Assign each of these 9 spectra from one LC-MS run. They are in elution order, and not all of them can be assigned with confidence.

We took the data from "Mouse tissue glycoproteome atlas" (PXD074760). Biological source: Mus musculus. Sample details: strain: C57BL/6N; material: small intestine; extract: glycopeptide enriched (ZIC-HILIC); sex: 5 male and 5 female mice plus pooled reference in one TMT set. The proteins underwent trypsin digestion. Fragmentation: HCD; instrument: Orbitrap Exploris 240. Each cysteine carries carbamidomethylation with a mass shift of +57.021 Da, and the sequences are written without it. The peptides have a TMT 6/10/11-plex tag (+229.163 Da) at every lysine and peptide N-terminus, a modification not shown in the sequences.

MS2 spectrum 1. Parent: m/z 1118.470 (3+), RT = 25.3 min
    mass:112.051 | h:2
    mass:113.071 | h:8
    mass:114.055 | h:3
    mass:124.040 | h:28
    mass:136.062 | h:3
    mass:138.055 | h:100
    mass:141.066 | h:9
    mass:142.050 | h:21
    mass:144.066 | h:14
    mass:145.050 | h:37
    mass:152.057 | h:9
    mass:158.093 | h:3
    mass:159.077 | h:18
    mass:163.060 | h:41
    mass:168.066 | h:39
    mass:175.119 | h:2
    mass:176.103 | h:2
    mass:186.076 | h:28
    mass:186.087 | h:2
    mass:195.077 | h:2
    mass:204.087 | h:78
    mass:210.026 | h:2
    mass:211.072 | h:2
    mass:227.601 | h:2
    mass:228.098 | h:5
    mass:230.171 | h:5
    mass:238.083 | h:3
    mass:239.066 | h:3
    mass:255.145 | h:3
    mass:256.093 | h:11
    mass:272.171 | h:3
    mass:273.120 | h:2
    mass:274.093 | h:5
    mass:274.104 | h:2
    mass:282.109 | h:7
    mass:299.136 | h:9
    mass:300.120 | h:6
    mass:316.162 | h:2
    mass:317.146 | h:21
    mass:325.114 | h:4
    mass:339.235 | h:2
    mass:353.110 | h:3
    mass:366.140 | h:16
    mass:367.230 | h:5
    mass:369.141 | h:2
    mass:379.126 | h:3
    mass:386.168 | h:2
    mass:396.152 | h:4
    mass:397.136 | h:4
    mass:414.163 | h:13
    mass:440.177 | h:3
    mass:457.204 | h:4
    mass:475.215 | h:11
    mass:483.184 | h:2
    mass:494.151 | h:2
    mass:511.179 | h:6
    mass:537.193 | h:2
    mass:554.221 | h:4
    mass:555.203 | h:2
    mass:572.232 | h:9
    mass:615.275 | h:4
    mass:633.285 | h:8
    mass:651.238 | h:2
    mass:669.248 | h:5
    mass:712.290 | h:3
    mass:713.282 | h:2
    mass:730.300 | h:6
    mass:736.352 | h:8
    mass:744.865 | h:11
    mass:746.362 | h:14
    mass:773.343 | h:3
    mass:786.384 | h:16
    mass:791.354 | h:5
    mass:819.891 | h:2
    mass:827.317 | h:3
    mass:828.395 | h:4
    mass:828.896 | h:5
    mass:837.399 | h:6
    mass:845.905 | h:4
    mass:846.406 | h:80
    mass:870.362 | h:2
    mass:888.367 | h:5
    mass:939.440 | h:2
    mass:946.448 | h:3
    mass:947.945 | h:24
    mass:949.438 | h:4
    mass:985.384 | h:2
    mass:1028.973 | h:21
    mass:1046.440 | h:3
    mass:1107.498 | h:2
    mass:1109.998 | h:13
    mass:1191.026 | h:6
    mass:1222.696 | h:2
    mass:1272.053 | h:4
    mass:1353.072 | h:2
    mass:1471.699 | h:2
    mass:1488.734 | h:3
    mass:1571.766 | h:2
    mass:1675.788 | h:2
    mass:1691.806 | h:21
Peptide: HFNDSGACVPR, glycosylated (about 1865 Da of glycan, composition uncertain)
Confidence in the match: very likely
Interpreted peaks: 175.119 [y1+] | 272.171 [y2+] | 746.362 [y7+] | 367.230 [b1+] | 158.093 [y1-NH3+] | 255.145 [y2-NH3+] | 339.235 [a1+] | 138.055 [ox HexNAc fragment] | 144.066 [ox HexNAc fragment] | 168.066 [ox HexNAc-2H2O] | 186.076 [ox HexNAc-H2O] | 204.087 [ox HexNAc] | 366.140 [ox HexHexNAc] | 744.865 [Y0++] | 846.406 [Y1++] | 947.945 [Y2++] | 1028.973 [Y3++] | 1109.998 [Y4++] | 1191.026 [Y5++] | 1488.734 [Y0+] | 1691.806 [Y1+] | 230.171 [whole tag]

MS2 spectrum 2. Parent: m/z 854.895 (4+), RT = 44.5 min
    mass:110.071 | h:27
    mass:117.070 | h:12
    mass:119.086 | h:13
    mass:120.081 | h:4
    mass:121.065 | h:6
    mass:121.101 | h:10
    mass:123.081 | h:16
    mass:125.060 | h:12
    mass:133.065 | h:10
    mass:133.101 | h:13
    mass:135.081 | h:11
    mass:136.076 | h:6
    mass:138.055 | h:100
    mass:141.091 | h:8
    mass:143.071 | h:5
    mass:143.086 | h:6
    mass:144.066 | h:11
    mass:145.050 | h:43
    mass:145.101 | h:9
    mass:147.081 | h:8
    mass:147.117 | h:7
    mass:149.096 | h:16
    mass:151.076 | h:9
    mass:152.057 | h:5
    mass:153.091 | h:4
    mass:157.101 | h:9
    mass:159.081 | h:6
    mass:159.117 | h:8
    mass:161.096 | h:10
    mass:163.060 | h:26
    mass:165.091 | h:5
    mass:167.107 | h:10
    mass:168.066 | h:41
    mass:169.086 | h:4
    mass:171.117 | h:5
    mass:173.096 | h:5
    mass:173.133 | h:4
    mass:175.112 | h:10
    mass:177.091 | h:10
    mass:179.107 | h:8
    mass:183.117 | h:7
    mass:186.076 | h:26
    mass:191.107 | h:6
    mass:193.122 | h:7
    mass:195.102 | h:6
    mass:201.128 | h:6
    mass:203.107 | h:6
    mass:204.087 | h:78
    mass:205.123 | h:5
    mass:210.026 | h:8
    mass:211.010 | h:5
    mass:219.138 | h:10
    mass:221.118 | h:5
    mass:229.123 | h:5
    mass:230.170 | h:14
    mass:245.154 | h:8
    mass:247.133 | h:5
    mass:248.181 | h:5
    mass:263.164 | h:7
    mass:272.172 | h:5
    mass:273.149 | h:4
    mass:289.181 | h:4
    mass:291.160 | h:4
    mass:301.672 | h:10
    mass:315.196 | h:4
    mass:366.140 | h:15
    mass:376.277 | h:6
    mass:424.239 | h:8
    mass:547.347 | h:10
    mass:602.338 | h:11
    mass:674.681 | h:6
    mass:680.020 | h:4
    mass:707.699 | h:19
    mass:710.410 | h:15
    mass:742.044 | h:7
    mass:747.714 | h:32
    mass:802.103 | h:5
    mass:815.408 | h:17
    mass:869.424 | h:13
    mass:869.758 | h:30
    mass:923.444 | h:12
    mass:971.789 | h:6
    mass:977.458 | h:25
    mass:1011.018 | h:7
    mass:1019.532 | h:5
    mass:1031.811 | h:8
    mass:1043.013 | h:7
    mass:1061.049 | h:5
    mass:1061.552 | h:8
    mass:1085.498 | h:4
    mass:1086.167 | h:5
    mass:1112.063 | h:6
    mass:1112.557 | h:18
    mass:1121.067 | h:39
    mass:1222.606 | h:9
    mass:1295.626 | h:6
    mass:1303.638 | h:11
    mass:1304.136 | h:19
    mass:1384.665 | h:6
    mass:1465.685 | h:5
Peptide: FGLYHVNFNDSSRPR, glycosylated (about 1379 Da of glycan, composition uncertain)
Confidence in the match: very likely
Interpreted peaks: 272.172 [y2+] | 602.338 [y5+] | 301.672 [y5++] | 547.347 [b3+] | 710.410 [b4+] | 424.239 [b5++] | 138.055 [ox HexNAc fragment] | 144.066 [ox HexNAc fragment] | 168.066 [ox HexNAc-2H2O] | 186.076 [ox HexNAc-H2O] | 204.087 [ox HexNAc] | 366.140 [ox HexHexNAc] | 680.020 [Y0+++] | 747.714 [Y1+++] | 815.408 [Y2+++] | 869.424 [Y3+++] | 923.444 [Y4+++] | 977.458 [Y5+++] | 1019.532 [Y0++] | 1121.067 [Y1++] | 1222.606 [Y2++] | 1303.638 [Y3++] | 1384.665 [Y4++] | 1465.685 [Y5++] | 110.071 [immonium H] | 120.081 [immonium F] | 136.076 [immonium Y] | 230.170 [whole tag] | 869.758 [Y3+++ 13C] | 1304.136 [Y3++ 13C]

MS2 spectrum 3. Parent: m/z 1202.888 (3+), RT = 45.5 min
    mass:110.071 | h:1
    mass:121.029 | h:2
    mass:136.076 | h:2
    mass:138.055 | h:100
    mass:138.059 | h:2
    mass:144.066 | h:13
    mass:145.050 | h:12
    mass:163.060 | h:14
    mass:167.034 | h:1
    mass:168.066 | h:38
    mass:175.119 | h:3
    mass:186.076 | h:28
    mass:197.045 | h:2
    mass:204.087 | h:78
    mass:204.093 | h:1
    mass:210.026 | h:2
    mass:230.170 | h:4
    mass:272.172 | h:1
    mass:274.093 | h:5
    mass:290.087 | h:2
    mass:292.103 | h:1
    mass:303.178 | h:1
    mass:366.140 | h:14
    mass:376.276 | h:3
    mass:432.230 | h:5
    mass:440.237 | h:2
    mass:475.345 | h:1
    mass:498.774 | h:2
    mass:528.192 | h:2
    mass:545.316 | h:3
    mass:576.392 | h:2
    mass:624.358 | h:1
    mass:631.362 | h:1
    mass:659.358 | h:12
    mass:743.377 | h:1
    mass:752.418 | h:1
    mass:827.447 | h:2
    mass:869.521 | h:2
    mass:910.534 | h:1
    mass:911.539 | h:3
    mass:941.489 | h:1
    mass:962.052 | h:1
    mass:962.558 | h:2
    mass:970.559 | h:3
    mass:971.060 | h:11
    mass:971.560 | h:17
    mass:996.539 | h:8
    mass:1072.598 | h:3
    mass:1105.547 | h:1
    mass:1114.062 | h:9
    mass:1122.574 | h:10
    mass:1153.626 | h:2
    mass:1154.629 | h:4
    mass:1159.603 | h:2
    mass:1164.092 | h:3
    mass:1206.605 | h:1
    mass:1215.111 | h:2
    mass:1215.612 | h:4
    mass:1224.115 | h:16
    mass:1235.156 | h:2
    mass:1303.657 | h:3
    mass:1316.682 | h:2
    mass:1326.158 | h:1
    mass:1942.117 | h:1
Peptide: SDLNPANGSYPFQALHQR carrying about 1363 Da of N-glycan of unsettled composition
Confidence in the match: very likely
Interpreted peaks: 175.119 [y1+] | 303.178 [y2+] | 440.237 [y3+] | 624.358 [y5+] | 752.418 [y6+] | 996.539 [y8+] | 498.774 [y8++] | 1159.603 [y9+] | 1303.657 [y11+] | 432.230 [b2+] | 545.316 [b3+] | 659.358 [b4+] | 827.447 [b6+] | 941.489 [b7+] | 631.362 [a4+] | 138.055 [ox HexNAc fragment] | 144.066 [ox HexNAc fragment] | 168.066 [ox HexNAc-2H2O] | 186.076 [ox HexNAc-H2O] | 204.087 [ox HexNAc] | 366.140 [ox HexHexNAc] | 528.192 [ox Hex2HexNAc] | 1122.574 [Y0++] | 1224.115 [Y1++] | 110.071 [immonium H] | 136.076 [immonium Y] | 230.170 [whole tag]

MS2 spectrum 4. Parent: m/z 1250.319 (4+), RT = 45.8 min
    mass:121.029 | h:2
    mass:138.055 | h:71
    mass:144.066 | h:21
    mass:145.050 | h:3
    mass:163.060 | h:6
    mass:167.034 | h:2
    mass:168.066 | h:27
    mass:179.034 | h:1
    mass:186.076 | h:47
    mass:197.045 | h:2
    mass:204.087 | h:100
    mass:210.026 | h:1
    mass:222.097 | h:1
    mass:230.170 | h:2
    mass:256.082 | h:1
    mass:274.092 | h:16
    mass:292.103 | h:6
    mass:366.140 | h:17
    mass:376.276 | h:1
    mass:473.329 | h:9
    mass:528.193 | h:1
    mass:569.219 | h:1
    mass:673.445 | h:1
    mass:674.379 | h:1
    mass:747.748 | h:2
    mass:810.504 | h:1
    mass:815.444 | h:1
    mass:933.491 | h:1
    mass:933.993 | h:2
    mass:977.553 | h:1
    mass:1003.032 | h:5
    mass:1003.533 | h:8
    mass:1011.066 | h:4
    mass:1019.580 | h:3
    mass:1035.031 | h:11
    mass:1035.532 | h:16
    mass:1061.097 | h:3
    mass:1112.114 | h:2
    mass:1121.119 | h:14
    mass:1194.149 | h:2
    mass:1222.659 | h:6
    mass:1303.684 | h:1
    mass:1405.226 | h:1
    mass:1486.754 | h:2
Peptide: FSELATVHNHSIPK with an N-glycan of about 2960 Da, composition not settled
Confidence in the match: very likely
Interpreted peaks: 376.276 [y1+] | 473.329 [y2+] | 673.445 [y4+] | 810.504 [y5+] | 977.553 [b7+] | 138.055 [ox HexNAc fragment] | 144.066 [ox HexNAc fragment] | 168.066 [ox HexNAc-2H2O] | 186.076 [ox HexNAc-H2O] | 204.087 [ox HexNAc] | 274.092 [ox NeuAc-H2O] | 292.103 [ox NeuAc] | 366.140 [ox HexHexNAc] | 528.193 [ox Hex2HexNAc] | 747.748 [Y1+++] | 815.444 [Y2+++] | 1019.580 [Y0++] | 1121.119 [Y1++] | 1194.149 [Y1+Fuc++] | 1222.659 [Y2++] | 1303.684 [Y3++] | 230.170 [whole tag]

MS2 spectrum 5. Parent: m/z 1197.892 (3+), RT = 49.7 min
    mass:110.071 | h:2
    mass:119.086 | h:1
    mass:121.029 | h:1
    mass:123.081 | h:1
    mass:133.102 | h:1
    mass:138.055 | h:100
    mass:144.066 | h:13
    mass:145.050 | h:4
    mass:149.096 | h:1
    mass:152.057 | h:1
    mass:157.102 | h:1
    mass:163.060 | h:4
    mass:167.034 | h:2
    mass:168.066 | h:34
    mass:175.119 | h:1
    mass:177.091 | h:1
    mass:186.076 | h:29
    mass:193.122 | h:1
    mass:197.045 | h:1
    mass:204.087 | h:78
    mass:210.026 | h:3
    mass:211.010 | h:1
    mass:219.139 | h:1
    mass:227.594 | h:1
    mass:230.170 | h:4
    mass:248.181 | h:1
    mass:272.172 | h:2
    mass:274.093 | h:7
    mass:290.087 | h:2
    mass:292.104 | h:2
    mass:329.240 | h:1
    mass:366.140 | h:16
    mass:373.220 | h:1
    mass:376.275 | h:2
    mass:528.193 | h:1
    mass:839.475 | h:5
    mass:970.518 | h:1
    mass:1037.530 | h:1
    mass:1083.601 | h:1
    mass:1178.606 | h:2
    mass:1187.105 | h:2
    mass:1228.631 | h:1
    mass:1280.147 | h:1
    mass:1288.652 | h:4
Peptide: VINQTTCEDLMPQQITPR carrying about 1216 Da of N-glycan of unsettled composition, taking the precursor as the M+2 isotope peak
Confidence in the match: very likely
Interpreted peaks: 175.119 [y1+] | 272.172 [y2+] | 373.220 [y3+] | 839.475 [y7+] | 970.518 [y8+] | 1083.601 [y9+] | 329.240 [b1+] | 138.055 [ox HexNAc fragment] | 144.066 [ox HexNAc fragment] | 168.066 [ox HexNAc-2H2O] | 186.076 [ox HexNAc-H2O] | 204.087 [ox HexNAc] | 366.140 [ox HexHexNAc] | 528.193 [ox Hex2HexNAc] | 1187.105 [Y0++] | 1288.652 [Y1++] | 230.170 [whole tag]

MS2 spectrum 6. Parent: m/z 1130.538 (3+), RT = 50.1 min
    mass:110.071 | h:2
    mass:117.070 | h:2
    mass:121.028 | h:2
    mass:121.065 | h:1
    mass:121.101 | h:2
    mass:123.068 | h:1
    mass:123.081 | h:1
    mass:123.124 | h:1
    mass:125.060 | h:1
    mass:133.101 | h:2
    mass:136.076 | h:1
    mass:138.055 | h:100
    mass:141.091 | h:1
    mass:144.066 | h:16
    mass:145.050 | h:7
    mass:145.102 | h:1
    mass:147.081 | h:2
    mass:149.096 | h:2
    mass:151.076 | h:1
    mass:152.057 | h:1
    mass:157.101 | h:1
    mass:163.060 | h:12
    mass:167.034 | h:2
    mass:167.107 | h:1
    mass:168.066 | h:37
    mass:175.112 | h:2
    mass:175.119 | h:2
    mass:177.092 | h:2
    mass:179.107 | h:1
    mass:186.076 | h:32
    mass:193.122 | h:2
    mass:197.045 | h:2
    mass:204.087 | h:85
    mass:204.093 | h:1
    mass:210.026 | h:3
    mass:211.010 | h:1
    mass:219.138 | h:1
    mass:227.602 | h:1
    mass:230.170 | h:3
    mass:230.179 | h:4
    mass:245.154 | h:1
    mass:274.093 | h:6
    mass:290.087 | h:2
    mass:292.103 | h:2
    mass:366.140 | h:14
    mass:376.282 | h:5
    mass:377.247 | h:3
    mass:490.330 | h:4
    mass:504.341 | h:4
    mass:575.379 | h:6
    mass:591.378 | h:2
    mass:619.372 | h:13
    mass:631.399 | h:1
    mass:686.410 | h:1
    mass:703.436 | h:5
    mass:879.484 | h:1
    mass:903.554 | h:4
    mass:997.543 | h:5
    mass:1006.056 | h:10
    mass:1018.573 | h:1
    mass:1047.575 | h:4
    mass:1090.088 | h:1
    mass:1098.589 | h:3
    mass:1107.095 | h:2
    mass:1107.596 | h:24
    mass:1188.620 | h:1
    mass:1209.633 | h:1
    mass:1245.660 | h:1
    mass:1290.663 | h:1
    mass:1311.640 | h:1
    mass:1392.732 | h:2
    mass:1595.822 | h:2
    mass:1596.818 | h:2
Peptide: FLEPYNDSIQAQK carrying about 1379 Da of N-glycan of unsettled composition
Confidence in the match: very likely
Interpreted peaks: 376.282 [y1+] | 504.341 [y2+] | 575.379 [y3+] | 703.436 [y4+] | 903.554 [y6+] | 1018.573 [y7+] | 1392.732 [y10+] | 490.330 [b2+] | 619.372 [b3+] | 879.484 [b5+] | 686.410 [y4-NH3+] | 1290.663 [b9-H2O+] | 591.378 [a3+] | 138.055 [ox HexNAc fragment] | 144.066 [ox HexNAc fragment] | 168.066 [ox HexNAc-2H2O] | 186.076 [ox HexNAc-H2O] | 204.087 [ox HexNAc] | 366.140 [ox HexHexNAc] | 1006.056 [Y0++] | 1107.596 [Y1++] | 136.076 [immonium Y]

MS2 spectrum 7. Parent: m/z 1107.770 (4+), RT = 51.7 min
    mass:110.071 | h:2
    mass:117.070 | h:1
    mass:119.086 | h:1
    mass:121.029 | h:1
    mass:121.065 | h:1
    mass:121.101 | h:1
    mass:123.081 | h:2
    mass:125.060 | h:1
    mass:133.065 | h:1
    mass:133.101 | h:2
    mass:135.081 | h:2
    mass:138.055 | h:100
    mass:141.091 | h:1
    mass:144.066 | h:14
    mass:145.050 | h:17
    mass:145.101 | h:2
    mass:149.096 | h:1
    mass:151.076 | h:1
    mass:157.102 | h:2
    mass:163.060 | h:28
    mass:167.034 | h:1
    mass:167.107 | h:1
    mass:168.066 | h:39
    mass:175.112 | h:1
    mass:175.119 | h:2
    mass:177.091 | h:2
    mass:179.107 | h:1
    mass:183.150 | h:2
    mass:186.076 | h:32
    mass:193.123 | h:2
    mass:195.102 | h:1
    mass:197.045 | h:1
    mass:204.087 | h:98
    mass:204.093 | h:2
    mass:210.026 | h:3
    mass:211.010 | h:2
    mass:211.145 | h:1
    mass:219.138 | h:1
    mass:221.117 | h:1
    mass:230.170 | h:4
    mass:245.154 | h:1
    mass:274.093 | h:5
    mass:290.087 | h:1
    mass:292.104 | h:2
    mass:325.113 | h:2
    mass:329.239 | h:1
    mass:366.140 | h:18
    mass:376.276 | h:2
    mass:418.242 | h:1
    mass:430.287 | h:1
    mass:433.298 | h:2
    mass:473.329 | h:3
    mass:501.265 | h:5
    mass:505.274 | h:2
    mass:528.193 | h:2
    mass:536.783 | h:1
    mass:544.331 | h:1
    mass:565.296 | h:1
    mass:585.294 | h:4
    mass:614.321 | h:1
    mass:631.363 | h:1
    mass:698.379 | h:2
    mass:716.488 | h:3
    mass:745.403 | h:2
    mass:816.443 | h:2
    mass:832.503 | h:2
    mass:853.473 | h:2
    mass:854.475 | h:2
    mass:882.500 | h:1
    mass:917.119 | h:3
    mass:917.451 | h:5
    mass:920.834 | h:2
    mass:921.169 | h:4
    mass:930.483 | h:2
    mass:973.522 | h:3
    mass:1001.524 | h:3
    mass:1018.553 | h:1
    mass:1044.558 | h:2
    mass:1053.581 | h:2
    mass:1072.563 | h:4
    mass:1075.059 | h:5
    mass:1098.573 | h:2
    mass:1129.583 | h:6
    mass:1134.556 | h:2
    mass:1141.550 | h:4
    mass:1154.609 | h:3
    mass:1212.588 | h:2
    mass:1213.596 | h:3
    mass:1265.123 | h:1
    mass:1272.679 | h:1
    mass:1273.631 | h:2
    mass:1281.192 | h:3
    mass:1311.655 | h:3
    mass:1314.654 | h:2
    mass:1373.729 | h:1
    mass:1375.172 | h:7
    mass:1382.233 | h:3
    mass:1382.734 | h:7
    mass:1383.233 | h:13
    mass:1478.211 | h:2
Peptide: unassigned

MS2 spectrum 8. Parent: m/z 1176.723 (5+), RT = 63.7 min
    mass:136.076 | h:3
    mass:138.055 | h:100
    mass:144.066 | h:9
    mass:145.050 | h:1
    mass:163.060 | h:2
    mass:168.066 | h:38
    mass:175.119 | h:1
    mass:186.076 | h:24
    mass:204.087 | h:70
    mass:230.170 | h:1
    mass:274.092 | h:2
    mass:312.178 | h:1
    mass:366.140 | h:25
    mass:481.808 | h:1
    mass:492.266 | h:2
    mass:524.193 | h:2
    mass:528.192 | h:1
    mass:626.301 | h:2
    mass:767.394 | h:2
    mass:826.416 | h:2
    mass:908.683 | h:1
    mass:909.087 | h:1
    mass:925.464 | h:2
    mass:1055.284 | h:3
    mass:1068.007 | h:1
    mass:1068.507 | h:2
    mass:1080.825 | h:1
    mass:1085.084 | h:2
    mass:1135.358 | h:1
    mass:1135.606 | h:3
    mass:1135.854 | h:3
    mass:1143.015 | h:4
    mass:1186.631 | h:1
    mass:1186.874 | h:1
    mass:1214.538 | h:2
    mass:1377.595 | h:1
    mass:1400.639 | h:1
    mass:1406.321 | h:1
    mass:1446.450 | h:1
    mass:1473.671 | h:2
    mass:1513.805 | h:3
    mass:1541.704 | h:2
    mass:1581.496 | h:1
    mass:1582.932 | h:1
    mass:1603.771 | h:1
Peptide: not identified

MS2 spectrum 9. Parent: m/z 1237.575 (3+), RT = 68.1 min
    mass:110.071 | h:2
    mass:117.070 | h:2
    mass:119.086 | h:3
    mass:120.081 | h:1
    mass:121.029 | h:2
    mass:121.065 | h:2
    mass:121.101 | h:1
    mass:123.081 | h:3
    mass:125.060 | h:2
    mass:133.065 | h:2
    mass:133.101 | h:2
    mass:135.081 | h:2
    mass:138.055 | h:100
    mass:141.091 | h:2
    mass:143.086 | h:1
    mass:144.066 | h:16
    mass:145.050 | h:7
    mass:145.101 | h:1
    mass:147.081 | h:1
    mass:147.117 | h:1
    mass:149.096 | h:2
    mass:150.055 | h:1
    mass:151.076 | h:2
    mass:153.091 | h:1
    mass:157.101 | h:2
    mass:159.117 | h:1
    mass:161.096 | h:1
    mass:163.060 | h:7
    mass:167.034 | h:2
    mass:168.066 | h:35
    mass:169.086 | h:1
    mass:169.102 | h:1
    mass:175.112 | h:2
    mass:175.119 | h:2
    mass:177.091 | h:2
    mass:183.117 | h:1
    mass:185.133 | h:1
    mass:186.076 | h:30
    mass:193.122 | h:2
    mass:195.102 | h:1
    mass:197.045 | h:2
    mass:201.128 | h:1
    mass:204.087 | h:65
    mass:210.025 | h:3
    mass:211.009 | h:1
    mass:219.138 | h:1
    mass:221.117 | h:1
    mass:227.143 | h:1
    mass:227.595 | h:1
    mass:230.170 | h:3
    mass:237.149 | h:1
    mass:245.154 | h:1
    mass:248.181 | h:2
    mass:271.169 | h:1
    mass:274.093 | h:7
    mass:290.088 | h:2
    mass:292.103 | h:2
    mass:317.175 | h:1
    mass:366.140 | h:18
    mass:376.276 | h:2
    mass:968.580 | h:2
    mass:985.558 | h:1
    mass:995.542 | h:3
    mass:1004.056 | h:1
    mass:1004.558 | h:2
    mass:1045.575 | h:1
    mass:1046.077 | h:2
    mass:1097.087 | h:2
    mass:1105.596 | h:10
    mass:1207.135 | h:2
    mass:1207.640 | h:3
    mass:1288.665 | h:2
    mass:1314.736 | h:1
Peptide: NYSVVVMFTALQLHR with an N-glycan of about 1703 Da, composition not settled, taking the precursor as the M+1 isotope peak
Confidence in the match: very likely
Interpreted peaks: 175.119 [y1+] | 985.558 [y8+] | 1314.736 [y11+] | 1004.558 [b7-H2O+] | 138.055 [ox HexNAc fragment] | 144.066 [ox HexNAc fragment] | 168.066 [ox HexNAc-2H2O] | 186.076 [ox HexNAc-H2O] | 204.087 [ox HexNAc] | 366.140 [ox HexHexNAc] | 1004.056 [Y0++] | 1105.596 [Y1++] | 1207.135 [Y2++] | 110.071 [immonium H] | 120.081 [immonium F] | 230.170 [whole tag] | 1207.640 [Y2++ 13C]